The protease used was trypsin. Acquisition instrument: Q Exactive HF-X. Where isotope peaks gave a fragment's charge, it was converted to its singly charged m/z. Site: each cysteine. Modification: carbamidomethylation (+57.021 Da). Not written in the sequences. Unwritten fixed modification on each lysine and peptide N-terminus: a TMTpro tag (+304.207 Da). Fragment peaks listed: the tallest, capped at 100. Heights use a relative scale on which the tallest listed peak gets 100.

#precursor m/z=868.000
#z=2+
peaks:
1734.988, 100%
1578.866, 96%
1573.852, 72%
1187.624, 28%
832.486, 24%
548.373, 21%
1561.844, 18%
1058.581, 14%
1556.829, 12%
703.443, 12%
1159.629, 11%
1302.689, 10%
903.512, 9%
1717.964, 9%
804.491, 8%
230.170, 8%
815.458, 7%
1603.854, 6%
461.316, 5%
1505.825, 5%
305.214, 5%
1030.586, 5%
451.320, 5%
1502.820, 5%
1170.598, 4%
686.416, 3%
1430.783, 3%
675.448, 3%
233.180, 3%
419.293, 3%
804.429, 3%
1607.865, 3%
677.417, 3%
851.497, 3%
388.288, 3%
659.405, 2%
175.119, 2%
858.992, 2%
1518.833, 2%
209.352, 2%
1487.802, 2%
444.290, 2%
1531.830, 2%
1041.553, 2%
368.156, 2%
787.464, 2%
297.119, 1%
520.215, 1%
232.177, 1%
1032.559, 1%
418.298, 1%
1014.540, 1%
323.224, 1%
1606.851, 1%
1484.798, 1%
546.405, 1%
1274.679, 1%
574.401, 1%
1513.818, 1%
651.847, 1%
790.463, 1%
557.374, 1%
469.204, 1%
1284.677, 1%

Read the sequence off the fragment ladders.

The 2+ precursor ion, m/z 868.000, has neutral mass 1733.985 Da.

From the C-terminus, the y series, with water plus one proton (19.018) as its origin:
y1 451.320: +432.302 = K(+304.21)
y2 548.373: +97.053 = P
y3 677.417: +129.044 = E
y5 903.512: +226.095 = a gap that could be E + P
y6 1032.559: +129.047 = E
y8 1274.679: +242.120 = a gap that could be E + L/I, or N + Q
MH+ minus the last y ion: 460.31 = R with the terminal +304.21

b ladder (N-terminus first), start = proton (1.007):
b1 461.316: +460.309 = R with the terminal +304.21
b2 574.401: +113.085 = L/I
b3 703.443: +129.042 = E
b4 832.486: +129.043 = E
b6 1058.581: +226.095 = a gap that could be E + P
b7 1187.624: +129.043 = E
b8 1284.677: +97.053 = P
Difference between MH+ less water and the last b ion: 432.31 = K(+304.21)

These singly charged ions give only part of the sequence: RLEE[226.095 Da]EPK. Each L may be isoleucine.

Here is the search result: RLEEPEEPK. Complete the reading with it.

226.095: PE, 226.095 by calculation
The whole peptide comes to 1733.981 Da, against 1733.985 measured.

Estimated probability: 99%
Assigned peaks: 451.320 y1, 548.373 y2, 677.417 y3, 903.512 y5, 1032.559 y6, 1274.679 y8, 461.316 b1, 574.401 b2, 703.443 b3, 832.486 b4, 1058.581 b6, 1187.624 b7, 1284.677 b8, 659.405 y3-18, 1014.540 y6-18, 557.374 b2-17, 686.416 b3-17, 815.458 b4-17, 1041.553 b6-17, 1170.598 b7-17, 546.405 a2, 675.448 a3, 804.491 a4, 1030.586 a6, 1159.629 a7, 858.992 p-18^2, 1734.988 p, 305.214 cleaved tag